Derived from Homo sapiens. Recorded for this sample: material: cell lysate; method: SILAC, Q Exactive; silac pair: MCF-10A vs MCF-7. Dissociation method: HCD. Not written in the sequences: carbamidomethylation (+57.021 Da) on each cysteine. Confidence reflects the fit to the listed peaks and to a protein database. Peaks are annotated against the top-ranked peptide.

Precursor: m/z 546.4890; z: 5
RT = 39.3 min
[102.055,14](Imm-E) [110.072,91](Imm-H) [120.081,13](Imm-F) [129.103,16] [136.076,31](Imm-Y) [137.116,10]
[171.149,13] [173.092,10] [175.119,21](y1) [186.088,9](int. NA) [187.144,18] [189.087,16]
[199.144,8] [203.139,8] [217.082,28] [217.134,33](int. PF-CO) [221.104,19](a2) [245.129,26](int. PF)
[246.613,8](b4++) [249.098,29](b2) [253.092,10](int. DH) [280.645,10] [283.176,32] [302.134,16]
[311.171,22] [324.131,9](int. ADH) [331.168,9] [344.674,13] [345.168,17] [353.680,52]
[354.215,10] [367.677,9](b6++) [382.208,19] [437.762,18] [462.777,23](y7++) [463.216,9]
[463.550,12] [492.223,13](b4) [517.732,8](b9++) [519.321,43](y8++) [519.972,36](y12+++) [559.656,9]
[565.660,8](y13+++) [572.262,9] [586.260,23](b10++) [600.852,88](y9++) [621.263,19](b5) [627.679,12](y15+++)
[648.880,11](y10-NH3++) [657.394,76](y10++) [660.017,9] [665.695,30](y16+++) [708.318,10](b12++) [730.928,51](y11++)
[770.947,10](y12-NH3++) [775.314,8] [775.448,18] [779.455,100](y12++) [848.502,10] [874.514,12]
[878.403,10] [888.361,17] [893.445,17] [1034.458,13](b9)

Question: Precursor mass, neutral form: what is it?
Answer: 2727.409 Da, the result of (m/z minus 1.00728) times 5.

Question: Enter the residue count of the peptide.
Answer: It contains 22 residues.

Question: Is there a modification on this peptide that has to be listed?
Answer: Yes, this peptide has cyclisation to pyroglutamate on the N-terminus.

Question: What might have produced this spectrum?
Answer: (pyro)-QHKDELNADHPFIYIIRHNKTR
Chance of being right: 0.99
Could also be: none

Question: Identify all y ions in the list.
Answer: y1, y7, y8, y9, y10, y11, y12, y13, y15 and y16.